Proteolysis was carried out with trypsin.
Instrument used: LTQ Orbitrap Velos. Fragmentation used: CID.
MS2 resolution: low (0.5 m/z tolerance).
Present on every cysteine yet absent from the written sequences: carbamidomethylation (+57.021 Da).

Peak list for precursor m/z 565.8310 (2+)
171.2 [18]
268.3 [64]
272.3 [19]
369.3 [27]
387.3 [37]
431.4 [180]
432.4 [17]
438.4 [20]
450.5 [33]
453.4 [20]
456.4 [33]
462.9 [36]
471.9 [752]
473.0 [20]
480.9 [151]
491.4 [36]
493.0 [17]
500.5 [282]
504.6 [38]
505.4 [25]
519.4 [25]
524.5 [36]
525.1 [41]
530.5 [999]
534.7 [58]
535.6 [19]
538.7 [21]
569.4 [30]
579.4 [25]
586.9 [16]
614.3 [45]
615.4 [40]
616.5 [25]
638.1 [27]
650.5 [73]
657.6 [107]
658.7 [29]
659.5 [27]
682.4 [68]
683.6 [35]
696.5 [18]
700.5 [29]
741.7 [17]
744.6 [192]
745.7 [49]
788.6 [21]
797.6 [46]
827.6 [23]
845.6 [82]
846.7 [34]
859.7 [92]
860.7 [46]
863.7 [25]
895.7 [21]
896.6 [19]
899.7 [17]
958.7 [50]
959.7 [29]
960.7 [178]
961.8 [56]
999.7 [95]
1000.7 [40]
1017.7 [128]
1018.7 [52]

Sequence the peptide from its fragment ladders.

The precursor ion at m/z 565.8310 carries charge 2+, so its neutral mass is 1129.647 Da.

In the y series, reading runs from the C-terminus and begins at water plus a proton (19.018):
y(n) 268.3: +249.3 = residues left unassigned
y(n) 431.4: +163.1 = Y
y(n) 657.6: +226.2 = a gap that could be E + P, or L/I + L/I
y(n) 744.6: +87.0 = S
y(n) 859.7: +115.1 = D
y(n) 960.7: +101.0 = T
y(n) 1017.7: +57.0 = G
The last y ion falls 113.0 short of MH+, which corresponds to L/I

b fragments, read from the N-terminus, starting with one proton (1.007):
b2 171.2: +170.2 = a gap that could be A + V, or G + L/I
b3 272.3: +101.1 = T
b4 387.3: +115.0 = D
b(n) 700.5: +313.2 = residues left unassigned
b(n) 863.7: +163.2 = Y
Step from the final b ion to the whole peptide (MH+ - H2O): 248.9 = residues left unassigned

That gives LGTDS(226.2 Da)Y(249.3 Da); these steps do not settle the rest. L stands for leucine or isoleucine, which have the same mass.

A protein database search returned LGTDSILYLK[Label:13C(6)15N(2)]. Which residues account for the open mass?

- IL: calculated 226.168, observed 226.2
- LK[Label:13C(6)15N(2)]: calculated 249.193, observed 249.3
Calculated mass 1129.647 Da; observed 1129.647 Da.

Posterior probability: 99%
Identified fragments: {"b2": 171.2, "y2": 268.3, "b3": 272.3, "b4-18": 369.3, "b4": 387.3, "y3": 431.4, "y3 isotope": 432.4, "b5-18": 456.4, "y8-18(2+)": 471.9, "y8(2+)": 480.9, "y9-18(2+)": 500.5, "b6-18": 569.4, "y5": 657.6, "y5 isotope": 658.7, "b7-18": 682.4, "b7-18 isotope": 683.6, "b7": 700.5, "y6": 744.6, "y6 isotope": 745.7, "b8-18": 845.6, "b8-18 isotope": 846.7, "y7": 859.7, "y7 isotope": 860.7, "b8": 863.7, "b9-18": 958.7, "b9-18 isotope": 959.7, "y8": 960.7, "y8 isotope": 961.8, "y9-18": 999.7, "y9": 1017.7, "y9 isotope": 1018.7}